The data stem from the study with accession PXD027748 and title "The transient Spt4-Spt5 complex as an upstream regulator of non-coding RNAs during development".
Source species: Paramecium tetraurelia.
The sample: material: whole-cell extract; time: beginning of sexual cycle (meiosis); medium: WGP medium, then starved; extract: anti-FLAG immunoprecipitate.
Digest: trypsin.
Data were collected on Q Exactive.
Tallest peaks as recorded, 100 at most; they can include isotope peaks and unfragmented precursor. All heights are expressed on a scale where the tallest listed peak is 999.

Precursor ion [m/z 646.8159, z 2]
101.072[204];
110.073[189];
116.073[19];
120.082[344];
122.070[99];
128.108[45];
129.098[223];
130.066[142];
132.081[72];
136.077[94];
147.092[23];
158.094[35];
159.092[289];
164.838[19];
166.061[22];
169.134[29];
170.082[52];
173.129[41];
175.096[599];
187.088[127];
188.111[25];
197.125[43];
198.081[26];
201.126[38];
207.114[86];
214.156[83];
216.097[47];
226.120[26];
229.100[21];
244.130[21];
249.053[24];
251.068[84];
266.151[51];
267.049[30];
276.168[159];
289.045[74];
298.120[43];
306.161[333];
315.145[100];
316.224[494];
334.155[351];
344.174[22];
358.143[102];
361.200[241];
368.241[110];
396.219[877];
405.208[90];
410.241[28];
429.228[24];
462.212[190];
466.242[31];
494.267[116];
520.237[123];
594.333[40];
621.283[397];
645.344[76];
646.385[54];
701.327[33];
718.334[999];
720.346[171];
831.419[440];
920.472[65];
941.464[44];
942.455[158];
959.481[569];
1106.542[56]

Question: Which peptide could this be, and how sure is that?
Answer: FWQLPMEWR, confident, 99%

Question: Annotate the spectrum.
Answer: 361.200 y2, 621.283 y4, 718.334 y5, 831.419 y6, 959.481 y7, 334.155 b2, 462.212 b3, 158.094 y1-NH3, 344.174 y2-NH3, 941.464 y7-H2O, 942.455 y7-NH3, 306.161 a2, 229.100 int PM, 315.145 int WQ, 358.143 int PME, 101.072 imm. Q, 120.082 imm. F, 159.092 imm. W
Likely co-fragmented peptide: NTLHKPVVNIDKLWSLVTDETR, 4+, precursor 645.35. Ions: 216.097 b2, 276.168 y2, 405.208 y3, 466.242 b4, 520.237 y4, 594.333 b5, 920.472 y8, 1106.542 y9